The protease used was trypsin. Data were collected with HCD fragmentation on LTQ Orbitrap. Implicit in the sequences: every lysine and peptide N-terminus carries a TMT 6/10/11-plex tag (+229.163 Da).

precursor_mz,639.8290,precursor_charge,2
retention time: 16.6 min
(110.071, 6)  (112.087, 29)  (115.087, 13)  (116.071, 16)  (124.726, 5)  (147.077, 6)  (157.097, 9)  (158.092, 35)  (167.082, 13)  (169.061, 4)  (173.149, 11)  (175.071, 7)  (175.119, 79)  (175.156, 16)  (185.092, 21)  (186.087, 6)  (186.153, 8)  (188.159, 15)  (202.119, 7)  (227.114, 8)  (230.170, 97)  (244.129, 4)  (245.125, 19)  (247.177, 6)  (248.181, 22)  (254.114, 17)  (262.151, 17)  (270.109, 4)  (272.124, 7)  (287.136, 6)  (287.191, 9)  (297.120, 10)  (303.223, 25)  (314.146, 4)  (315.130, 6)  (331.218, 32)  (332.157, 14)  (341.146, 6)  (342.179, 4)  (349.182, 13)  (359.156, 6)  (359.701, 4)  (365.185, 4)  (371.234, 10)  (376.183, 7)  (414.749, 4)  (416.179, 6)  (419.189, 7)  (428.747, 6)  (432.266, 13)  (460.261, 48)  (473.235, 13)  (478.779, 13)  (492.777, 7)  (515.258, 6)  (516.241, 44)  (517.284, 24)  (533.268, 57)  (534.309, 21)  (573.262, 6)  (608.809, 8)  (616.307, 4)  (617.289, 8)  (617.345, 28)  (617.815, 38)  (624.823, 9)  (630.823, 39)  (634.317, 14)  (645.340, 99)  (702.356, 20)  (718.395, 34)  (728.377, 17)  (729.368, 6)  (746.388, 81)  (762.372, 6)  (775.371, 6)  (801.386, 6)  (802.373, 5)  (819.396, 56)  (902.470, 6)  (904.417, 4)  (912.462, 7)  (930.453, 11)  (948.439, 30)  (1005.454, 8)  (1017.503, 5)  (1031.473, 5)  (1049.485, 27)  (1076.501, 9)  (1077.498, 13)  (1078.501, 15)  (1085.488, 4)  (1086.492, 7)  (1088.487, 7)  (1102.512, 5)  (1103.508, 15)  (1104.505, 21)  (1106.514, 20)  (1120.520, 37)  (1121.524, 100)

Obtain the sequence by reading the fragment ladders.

With a charge of 2+, the precursor at m/z 639.8290 amounts to 1277.643 Da as a neutral molecule.

The y ladder begins at 19.018 (water plus a proton) and is read from the C-terminus:
y1 175.119: +156.101 = R
y2 262.151: +87.032 = S
y3 349.182: +87.031 = S
y5 533.268: +184.086 = a gap that could be P + S
y6 634.317: +101.049 = T
y7 762.372: +128.055 = Q
y8 819.396: +57.024 = G
y9 948.439: +129.043 = E
From the last y ion to the intact peptide (MH+): 330.21 = T with the terminal +229.16

The b series goes from the N-terminus, and its starting value is a proton (1.007):
b1 331.218: +330.211 = T with the terminal +229.16
b2 460.261: +129.043 = E
b3 517.284: +57.023 = G
b4 645.340: +128.056 = Q
b5 746.388: +101.048 = T
b(n) 1017.503: +271.115 = a gap that could be D + R
What remains between the final b ion and the whole peptide (MH+, less water)? 243.14 = a gap that could be R + S

Together the steps give TEGQT<gap 184.086>SSR, with each open stretch written as its mass.

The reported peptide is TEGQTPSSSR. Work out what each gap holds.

PS accounts for the 184.086 gap (calc. 184.085).
Calculated mass 1277.641 Da; observed 1277.643 Da.

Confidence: 99%
Ion assignments: 112.09 [imm. R-NH3] | 147.08 [int(SS-CO)] | 157.10 [int(PS-CO)] | 158.09 [y1-NH3] | 167.08 [int(PS-H2O)] | 175.07 [int(SS)] | 175.12 [y1] | 185.09 [int(PS)] | 186.09 [int(GQ)] | 230.17 [whole tag] | 245.13 [y2-NH3] | 254.11 [int(PSS-H2O)] | 262.15 [y2] | 272.12 [int(PSS)] | 287.14 [int(GQT)] | 297.12 [int(EGQ-H2O)] | 303.22 [a1] | 315.13 [int(EGQ)] | 331.22 [b1] | 332.16 [y3-NH3] | 349.18 [y3] | 359.16 [int(PSSS)] | 416.18 [int(EGQT)] | 419.19 [y4-NH3] | 432.27 [a2] | 460.26 [b2] | 515.26 [y5-H2O] | 516.24 [y5-NH3] | 517.28 [b3] | 533.27 [y5] | 616.31 [y6-H2O] | 617.29 [y6-NH3] | 617.35 [a4] | 630.82 [parent-H2O++] | 634.32 [y6] | 645.34 [b4] | 718.40 [a5] | 728.38 [b5-H2O] | 729.37 [b5-NH3] | 746.39 [b5] | 762.37 [y7] | 801.39 [y8-H2O] | 802.37 [y8-NH3] | 819.40 [y8] | 912.46 [b7-H2O] | 948.44 [y9] | 1017.50 [b8]